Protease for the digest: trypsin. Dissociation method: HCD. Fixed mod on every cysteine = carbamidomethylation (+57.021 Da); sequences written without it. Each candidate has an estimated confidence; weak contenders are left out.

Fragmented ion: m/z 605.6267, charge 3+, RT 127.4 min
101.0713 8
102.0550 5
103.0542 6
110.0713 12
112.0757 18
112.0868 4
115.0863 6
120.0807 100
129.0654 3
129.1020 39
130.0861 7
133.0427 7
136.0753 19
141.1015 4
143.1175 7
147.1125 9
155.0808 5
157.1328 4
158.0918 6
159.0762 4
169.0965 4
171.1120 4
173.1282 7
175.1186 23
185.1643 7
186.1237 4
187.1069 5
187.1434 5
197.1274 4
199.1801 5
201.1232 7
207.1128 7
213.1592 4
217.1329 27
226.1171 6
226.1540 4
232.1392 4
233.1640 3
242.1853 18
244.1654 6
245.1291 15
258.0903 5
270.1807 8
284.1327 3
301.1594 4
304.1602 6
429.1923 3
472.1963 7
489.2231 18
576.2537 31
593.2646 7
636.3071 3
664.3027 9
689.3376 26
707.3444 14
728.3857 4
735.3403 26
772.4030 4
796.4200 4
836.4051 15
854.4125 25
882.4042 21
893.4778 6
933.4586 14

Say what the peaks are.
y1 (175.1186) | y2 (232.1392) | y4 (489.2231) | y5 (576.2537) | y6 (689.3376) | y7 (836.4051) | y8 (933.4586) | b3 (301.1594) | b5 (593.2646) | b6 (664.3027) | b7 (735.3403) | b8 (882.4042) | y1-NH3 (158.0918) | y4-NH3 (472.1963) | b3-NH3 (284.1327) | a6 (636.3071) | a7 (707.3444) | a8 (854.4125) | internal-LS-CO (173.1282) | internal-LS (201.1232) | internal-FP-CO (217.1329) | internal-FP (245.1291) | internal-PC (258.0903) | imm(E) (102.0550) | imm(R-NH3) (112.0868) | imm(F) (120.0807) | imm(C(cam)) (133.0427) | imm(Y) (136.0753)

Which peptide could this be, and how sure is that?
SGRYEAAFPFLSPCGR [high]

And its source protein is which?
UPF0598 protein C8orf82 (C8orf82, Q6P1X6), residues 85 to 100.